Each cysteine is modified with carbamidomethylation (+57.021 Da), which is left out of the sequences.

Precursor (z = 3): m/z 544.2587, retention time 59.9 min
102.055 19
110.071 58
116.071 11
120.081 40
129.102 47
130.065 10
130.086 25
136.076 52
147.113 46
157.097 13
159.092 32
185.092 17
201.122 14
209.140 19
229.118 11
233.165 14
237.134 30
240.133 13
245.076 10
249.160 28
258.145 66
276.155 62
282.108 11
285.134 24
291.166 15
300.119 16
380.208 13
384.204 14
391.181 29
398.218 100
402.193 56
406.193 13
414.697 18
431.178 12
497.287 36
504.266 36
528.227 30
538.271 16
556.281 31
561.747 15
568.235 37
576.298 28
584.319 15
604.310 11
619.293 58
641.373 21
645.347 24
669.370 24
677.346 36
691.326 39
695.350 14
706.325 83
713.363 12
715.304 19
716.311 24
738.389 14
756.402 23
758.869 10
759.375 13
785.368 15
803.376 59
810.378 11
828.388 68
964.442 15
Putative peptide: LFHVSEDPSDLN[+0.9840]EK [99%]
PTMs: deamidation on N12
Precursor mass error: +1.2 ppm
Organism: Homo sapiens
Stretches of unproven order: L1-H3
Explained peaks:
398.218: b3
706.325: y6
828.388: b7
258.145: y2-H2O
276.155: y2
803.376: y7
619.293: y5
110.071: Imm-H
402.193: y7 2+
129.102: y1-H2O
147.113: y1
120.081: Imm-F
497.287: b4
504.266: y4
528.227: PSDLN[+0.9840] internal
237.134: HV internal
391.181: y3
130.086: y1-NH3
285.134: FH internal
209.140: HV-CO internal
102.055: Imm-E
414.697: b7 2+
185.092: PS internal
300.119: DPS internal
785.368: y7-H2O
584.319: b5
201.122: DL-CO internal
384.204: FHV internal
233.165: a2
695.350: b6-H2O
380.208: b3-H2O
157.097: PS-CO internal
713.363: b6
431.178: VSED internal
282.108: DPS-H2O internal
810.378: b7-H2O
229.118: DL internal
245.076: ED internal

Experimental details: Organism(s): Homo sapiens. Sample details: method: Q Exactive, LC-MS/MS. Proteins were subjected to digestion with trypsin. Which fragmentation method? HCD.